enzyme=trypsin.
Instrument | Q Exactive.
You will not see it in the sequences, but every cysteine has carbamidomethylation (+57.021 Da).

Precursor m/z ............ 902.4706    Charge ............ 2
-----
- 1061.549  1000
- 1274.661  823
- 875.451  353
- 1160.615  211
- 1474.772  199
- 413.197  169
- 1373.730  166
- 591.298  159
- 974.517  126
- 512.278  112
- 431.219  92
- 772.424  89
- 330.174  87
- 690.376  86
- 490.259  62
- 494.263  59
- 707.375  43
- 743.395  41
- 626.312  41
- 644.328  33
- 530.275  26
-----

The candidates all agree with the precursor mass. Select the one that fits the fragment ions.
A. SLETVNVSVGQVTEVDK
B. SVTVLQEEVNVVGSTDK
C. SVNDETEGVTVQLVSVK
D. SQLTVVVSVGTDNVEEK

Final answer: A, SLETVNVSVGQVTEVDK.

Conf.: 0.99
Peaks accounted for: b4-H2O (413.197); b4 (431.219); y4 (490.259); b5-H2O (512.278); b5 (530.275); y5 (591.298); b6-H2O (626.312); b6 (644.328); y6 (690.376); b7 (743.395); y8 (875.451); y9 (974.517); y10 (1061.549); y11 (1160.615); y12 (1274.661); y13 (1373.730); y14 (1474.772)